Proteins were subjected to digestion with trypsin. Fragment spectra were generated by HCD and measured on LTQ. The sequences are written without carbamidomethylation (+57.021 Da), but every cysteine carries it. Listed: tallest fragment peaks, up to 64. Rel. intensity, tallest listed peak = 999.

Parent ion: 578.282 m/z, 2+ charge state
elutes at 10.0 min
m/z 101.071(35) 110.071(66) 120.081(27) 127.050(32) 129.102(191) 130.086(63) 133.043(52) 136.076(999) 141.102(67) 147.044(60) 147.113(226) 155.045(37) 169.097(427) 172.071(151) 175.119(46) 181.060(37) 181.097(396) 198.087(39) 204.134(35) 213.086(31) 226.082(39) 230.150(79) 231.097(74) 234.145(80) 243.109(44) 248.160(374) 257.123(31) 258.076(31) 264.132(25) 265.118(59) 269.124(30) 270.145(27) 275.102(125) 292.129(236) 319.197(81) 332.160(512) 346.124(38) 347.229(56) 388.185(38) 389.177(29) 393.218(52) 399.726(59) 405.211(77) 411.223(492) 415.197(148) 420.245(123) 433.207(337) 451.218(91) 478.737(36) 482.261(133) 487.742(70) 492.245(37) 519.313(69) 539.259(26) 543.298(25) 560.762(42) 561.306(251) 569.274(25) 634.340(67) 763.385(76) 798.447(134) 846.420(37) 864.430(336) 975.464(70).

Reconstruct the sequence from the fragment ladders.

Precursor: m/z 578.282; charge: 2+; neutral mass: 1154.549 Da.

For the y series, read from the C-terminus and start from water plus a proton (19.018):
y1 147.113: +128.095 = K
y2 248.160: +101.047 = T
y3 319.197: +71.037 = A
y4 420.245: +101.048 = T
y5 519.313: +99.068 = V
y6 634.340: +115.027 = D
y7 763.385: +129.045 = E
y8 864.430: +101.045 = T
Difference between MH+ and the last y ion: 291.13 = a gap (could be Q + Y, in either order)

Putting the steps together: <291.13>TEDVTATK. This is not a full sequence.

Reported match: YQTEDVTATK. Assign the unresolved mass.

The gap of 291.13 is YQ, calculated 291.122.
Peptide mass: 1154.546 Da (calculated).

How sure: high
Fragment matches:
147.113 → y1 +K
248.160 → y2 +T
319.197 → y3 +A
420.245 → y4 +T
519.313 → y5 +V
634.340 → y6 +D
763.385 → y7 +E
864.430 → y8 +T
292.129 → b2 +YQ
129.102 → y1-H2O
130.086 → y1-NH3
230.150 → y2-H2O
846.420 → y8-H2O
975.464 → y9-NH3
487.742 → y9-H2O 2+
275.102 → b2-NH3
264.132 → a2
569.274 → precursor-H2O 2+
346.124 → internal TED
101.071 → imm. Q
136.076 → imm. Y